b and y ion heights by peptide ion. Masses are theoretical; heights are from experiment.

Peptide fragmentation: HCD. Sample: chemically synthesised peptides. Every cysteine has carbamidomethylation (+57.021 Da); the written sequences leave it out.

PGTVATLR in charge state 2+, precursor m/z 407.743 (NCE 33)
- [155.081, 37] [b2+]
- [175.119, 37] [y1+]
- [256.129, 19] [b3+]
- [288.203, 6] [y2+]
- [355.198, 4] [b4+]
- [359.216, 4] [y7++]
- [389.251, 12] [y3+]
- [426.235, 1] [b5+]
- [460.288, 53] [y4+]
- [559.356, 32] [y5+]
- [660.404, 33] [y6+]
- [717.425, 100] [y7+]

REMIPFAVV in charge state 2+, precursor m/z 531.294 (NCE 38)
- [118.086, 10] [y1+]
- [217.155, 17] [y2+]
- [265.641, 3] [b4++]
- [286.151, 2] [b2+]
- [314.168, 15] [b5++]
- [417.191, 10] [b3+]
- [530.276, 80] [b4+]
- [627.328, 2] [b5+]
- [774.397, 78] [b6+]
- [845.434, 100] [b7+]
- [944.502, 5] [b8+]

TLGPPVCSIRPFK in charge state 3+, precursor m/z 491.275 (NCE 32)
- [147.113, 13] [y1+]
- [215.139, 31] [b2+]
- [272.160, 6] [b3+]
- [294.181, 5] [y2+]
- [391.234, 11] [y3+]
- [454.245, 5] [y7++]
- [503.779, 5] [y8++]
- [547.335, 10] [y4+]
- [552.305, 56] [y9++]
- [600.832, 59] [y10++]
- [629.342, 71] [y11++]
- [660.419, 5] [y5+]
- [685.884, 2] [y12++]
- [747.451, 20] [y6+]
- [907.482, 46] [y7+]
- [1006.550, 19] [y8+]
- [1103.603, 100] [y9+]

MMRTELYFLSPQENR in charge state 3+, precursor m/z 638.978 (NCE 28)
- [175.119, 2] [y1+]
- [289.162, 6] [y2+]
- [322.162, 52] [y5++]
- [365.678, 20] [y6++]
- [381.685, 1] [b6++]
- [418.204, 5] [y3+]
- [419.189, 2] [b3+]
- [422.220, 2] [y7++]
- [463.217, 6] [b7++]
- [536.751, 12] [b8++]
- [546.263, 9] [y4+]
- [593.293, 3] [b9++]
- [636.809, 6] [b10++]
- [643.316, 100] [y5+]
- [649.280, 7] [b5+]
- [730.348, 86] [y6+]
- [762.364, 20] [b6+]
- [843.432, 30] [y7+]
- [925.427, 48] [b7+]
- [990.500, 12] [y8+]
- [1072.495, 51] [b8+]
- [1185.579, 13] [b9+]
- [1272.612, 10] [b10+]

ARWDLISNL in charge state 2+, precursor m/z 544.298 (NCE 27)
- [132.102, 15] [y1+]
- [246.145, 28] [y2+]
- [321.672, 4] [b5++]
- [333.177, 29] [y3+]
- [378.214, 14] [b6++]
- [414.225, 1] [b3+]
- [421.730, 8] [b7++]
- [446.261, 3] [y4+]
- [478.751, 4] [b8++]
- [529.252, 16] [b4+]
- [642.336, 77] [b5+]
- [755.420, 100] [b6+]
- [842.452, 37] [b7+]
- [956.495, 32] [b8+]

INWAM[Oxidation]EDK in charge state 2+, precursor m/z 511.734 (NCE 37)
- [147.113, 27] [y1+]
- [228.134, 67] [b2+]
- [262.140, 68] [y2+]
- [391.182, 34] [y3+]
- [398.171, 3] [y6++]
- [414.214, 5] [b3+]
- [455.192, 4] [y7++]
- [538.218, 63] [y4+]
- [609.255, 100] [y5+]
- [795.334, 57] [y6+]
- [909.377, 33] [y7+]

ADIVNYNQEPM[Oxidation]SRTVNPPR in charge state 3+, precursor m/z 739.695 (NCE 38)
- [175.119, 17] [y1+]
- [187.071, 30] [b2+]
- [300.155, 100] [b3+]
- [369.224, 60] [y3+]
- [399.224, 4] [b4+]
- [420.246, 9] [y7++]
- [463.762, 13] [y8++]
- [483.267, 15] [y4+]
- [513.267, 4] [b5+]
- [582.336, 11] [y5+]
- [585.806, 49] [y10++]
- [650.327, 15] [y11++]
- [683.383, 30] [y6+]
- [714.357, 17] [y12++]
- [771.378, 34] [y13++]
- [852.910, 26] [y14++]
- [909.931, 43] [y15++]
- [918.432, 4] [b8+]
- [959.465, 4] [y16++]